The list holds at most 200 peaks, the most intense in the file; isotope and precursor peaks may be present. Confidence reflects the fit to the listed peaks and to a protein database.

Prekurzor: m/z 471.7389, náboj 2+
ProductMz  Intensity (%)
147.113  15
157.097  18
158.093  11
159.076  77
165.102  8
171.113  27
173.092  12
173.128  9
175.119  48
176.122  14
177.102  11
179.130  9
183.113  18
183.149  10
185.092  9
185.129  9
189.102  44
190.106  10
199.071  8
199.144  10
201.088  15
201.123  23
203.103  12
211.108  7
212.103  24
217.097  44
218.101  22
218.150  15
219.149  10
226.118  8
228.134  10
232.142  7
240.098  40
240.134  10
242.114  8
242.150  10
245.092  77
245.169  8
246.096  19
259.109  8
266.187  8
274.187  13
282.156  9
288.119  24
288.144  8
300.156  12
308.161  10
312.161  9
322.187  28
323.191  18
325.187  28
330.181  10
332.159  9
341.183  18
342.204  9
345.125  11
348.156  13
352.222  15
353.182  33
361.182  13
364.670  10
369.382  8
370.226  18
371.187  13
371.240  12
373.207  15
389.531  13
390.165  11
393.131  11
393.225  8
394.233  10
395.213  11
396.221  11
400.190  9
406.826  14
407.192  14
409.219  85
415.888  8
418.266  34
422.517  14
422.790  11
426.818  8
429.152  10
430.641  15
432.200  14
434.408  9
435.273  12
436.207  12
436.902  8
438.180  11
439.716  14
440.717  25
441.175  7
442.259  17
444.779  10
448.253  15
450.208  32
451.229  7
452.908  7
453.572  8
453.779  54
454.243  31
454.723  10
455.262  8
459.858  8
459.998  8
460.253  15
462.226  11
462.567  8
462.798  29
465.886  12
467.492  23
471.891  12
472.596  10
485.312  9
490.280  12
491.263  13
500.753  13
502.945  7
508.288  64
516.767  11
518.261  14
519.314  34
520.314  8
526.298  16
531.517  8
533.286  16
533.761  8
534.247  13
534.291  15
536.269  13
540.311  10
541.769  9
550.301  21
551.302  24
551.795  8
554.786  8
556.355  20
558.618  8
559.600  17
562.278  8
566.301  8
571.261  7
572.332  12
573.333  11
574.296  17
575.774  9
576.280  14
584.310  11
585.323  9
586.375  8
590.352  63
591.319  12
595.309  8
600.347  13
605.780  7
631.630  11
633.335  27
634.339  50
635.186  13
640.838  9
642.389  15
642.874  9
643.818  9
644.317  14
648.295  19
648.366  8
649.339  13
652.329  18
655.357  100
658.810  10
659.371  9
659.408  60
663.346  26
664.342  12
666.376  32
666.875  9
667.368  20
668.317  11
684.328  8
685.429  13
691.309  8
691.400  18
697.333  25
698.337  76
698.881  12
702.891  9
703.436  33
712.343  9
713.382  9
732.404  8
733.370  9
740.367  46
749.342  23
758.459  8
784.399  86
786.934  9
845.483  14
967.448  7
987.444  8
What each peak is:
m/z 175.119: y1 +R
m/z 322.187: y2 +F
m/z 409.219: y3 +S
m/z 508.288: y4 +V
m/z 655.357: y5 +F
m/z 784.399: y6 +E
m/z 159.076: b2 +SA
m/z 288.119: b3 +E
m/z 158.093: y1-NH3
m/z 490.280: y4-H2O
m/z 491.263: y4-NH3
m/z 348.156: internal-AEF
m/z 176.122: y1 iso1
Peptide matches:
1) SAEFVSFR, probability 0.99
Modifications: none
Monoisotopic mass: 941.4607 Da
Matched intensity: 17%
Cleavages seen: 6 of 7
Residues whose order the peaks leave open: S1-A2

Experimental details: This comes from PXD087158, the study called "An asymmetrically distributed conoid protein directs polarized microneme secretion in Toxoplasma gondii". Organism of origin: Toxoplasma gondii ME49. Biotinylated proteins enriched on streptavidin magnetic beads, separated by SDS-PAGE, in-gel reduced, alkylated and trypsin-digested; peptides analysed by LC-MS/MS on Orbitrap Astral and Orbitrap Eclipse. Conditions of this sample: extract: streptavidin enrichment of biotinylated proteins, in-gel tryptic digest. The peptides result from digestion with trypsin.